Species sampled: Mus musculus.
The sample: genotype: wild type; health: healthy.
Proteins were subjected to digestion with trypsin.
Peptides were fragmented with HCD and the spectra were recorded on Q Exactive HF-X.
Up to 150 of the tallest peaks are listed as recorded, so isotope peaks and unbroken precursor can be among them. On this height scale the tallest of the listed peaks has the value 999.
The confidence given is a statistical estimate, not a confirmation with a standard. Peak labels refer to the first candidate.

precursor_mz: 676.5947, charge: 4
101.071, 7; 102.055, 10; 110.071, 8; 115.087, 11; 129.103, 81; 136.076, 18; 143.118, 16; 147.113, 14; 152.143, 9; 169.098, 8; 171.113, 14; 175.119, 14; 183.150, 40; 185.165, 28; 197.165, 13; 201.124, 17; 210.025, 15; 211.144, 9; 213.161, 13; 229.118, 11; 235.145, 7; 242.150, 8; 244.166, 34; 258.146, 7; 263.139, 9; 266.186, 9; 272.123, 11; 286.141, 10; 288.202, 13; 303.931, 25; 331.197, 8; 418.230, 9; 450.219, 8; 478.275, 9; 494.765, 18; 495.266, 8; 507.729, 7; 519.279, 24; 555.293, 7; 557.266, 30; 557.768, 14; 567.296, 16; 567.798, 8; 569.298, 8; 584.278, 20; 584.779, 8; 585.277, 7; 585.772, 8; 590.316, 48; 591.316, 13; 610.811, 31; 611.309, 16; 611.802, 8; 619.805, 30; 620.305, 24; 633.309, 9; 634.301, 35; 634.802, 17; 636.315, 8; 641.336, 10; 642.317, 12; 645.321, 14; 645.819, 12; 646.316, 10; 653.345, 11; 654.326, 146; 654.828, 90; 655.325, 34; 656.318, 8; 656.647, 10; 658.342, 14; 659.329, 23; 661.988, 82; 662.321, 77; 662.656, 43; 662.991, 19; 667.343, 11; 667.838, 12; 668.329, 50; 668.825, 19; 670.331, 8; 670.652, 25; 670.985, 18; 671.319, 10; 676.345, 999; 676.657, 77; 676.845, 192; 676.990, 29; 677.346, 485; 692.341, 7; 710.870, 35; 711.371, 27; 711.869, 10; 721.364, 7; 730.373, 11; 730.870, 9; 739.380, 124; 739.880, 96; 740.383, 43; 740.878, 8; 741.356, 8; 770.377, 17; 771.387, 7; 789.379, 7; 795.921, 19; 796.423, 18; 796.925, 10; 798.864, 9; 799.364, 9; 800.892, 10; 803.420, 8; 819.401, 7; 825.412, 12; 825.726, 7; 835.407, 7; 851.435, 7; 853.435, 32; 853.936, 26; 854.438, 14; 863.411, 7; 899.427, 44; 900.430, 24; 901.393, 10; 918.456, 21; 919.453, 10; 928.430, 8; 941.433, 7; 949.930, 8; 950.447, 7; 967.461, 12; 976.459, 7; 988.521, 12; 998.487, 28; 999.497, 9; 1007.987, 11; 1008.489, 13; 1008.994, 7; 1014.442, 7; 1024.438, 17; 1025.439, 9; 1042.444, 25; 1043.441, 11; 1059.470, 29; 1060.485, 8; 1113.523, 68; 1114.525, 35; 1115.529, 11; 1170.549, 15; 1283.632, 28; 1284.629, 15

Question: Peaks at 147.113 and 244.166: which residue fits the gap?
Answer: Measured gap 97.053 versus residue mass 97.053: a match to proline (P).

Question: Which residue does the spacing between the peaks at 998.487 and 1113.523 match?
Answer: The gap equals 115.036 and corresponds to aspartate (D), which has a residue mass of 115.027.

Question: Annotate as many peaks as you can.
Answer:
y1 +K: 147.113
y2 +P: 244.166
y3 +S: 331.197
y4 +S: 418.230
y5 +T: 519.279
y6 +A: 590.316
y8 +NV: 803.420
y9 +D: 918.456
y11++ +SK: 567.296
y12++ +S: 610.811
y13++ +S: 654.326
y14++ +I: 710.870
y15++ +G: 739.380
y16++ +L: 795.921
y17++ +D: 853.435
y17+++: 569.298
b2 +VI: 213.161
b4 +QH: 478.275
b5 +Y: 641.336
b6 +E: 770.377
b7 +E: 899.427
b7++: 450.219
b8 +V: 998.487
b9 +D: 1113.523
b9++: 557.266
b11 +LG: 1283.632
b11++: 642.317
b18++: 1007.987
y1-H2O: 129.103
y15-H2O++: 730.373
b11-H2O++: 633.309
a2: 185.165
int LG-CO: 143.118
int LG: 171.113
int IS: 201.124
int EV: 229.118
int IQ: 242.150
int GIS: 258.146
int SSP: 272.123
int DLG: 286.141
immonium Q: 101.071
immonium E: 102.055
immonium H: 110.071
immonium Y: 136.076
b9++ 13C: 557.768
y11++ 13C: 567.798
y6 13C: 591.316
y12++ 13C: 611.309
y13++ 13C: 654.828
y13++ 13C2: 655.325
y14++ 13C: 711.371
y14++ 13C2: 711.869
y15-H2O++ 13C: 730.870
y15++ 13C: 739.880
y15++ 13C2: 740.383
y15++ 13C3: 740.878
b6 13C: 771.387
y16++ 13C: 796.423
y16++ 13C2: 796.925
y17++ 13C: 853.936
y17++ 13C2: 854.438
b7 13C: 900.430
y9 13C: 919.453
b8 13C: 999.497
b18++ 13C: 1008.489
b18++ 13C2: 1008.994
b9 13C: 1114.525
b9 13C2: 1115.529
b11 13C: 1284.629

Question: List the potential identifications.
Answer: VIQHYEEVDLGISSSKDNVATSSPK
Confidence in the match: 99%

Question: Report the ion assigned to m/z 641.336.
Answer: It is b5 at m/z 641.336: the first 5 residues (VIQHY), charge 1+.